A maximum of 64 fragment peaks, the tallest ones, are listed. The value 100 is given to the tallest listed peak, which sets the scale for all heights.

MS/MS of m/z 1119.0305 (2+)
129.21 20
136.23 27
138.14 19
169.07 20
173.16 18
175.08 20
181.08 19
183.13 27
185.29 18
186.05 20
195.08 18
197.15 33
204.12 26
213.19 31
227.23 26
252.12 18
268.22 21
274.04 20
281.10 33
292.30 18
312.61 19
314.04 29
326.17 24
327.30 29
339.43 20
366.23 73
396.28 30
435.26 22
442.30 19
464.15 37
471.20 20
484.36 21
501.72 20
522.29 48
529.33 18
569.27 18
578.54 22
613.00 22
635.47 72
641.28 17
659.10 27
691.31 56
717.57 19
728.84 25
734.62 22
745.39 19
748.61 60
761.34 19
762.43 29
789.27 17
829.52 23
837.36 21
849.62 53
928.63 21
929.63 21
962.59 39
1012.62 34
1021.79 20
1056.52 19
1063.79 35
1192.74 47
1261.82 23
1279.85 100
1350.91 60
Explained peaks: y1 175.08 | y3 435.26 | y4 522.29 | y5 635.47 | y6 748.61 | y7 849.62 | y8 962.59 | y9 1063.79 | y10 1192.74 | y11 1279.85 | y12 1350.91 | b2 281.10 | b5 659.10 | y11-H2O 1261.82 | b2-H3PO4 183.13 | b4-H3PO4 464.15 | b5-H2O 641.28 | b7-H3PO4 789.27
Sequence: S[Phospho]LS[Phospho]NPDIASETLTLLSFLR
ID confidence: 99%
Alternative assignments: none
Modifications: phosphorylation on S1 and phosphorylation on S3; Formula: C92H155N23O37P2; Protein: Rho guanine nucleotide exchange factor 17 (ARHGEF17, Q96PE2); Position in protein: 461-479; Observed mass: 2236.046 Da; Order not shown by the fragments: S1-L2, S3-P5, D6-I7, F17-L18

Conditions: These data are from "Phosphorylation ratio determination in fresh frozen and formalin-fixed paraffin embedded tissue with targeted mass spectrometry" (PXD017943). The sample under study is from Homo sapiens. Sample details: material: formalin-fixed paraffin-embedded brain tissue; clinical group: glioblastoma multiforme. The spectra were recorded on Orbitrap Fusion Lumos. Fragment masses are of low resolution, good to about 0.5 m/z.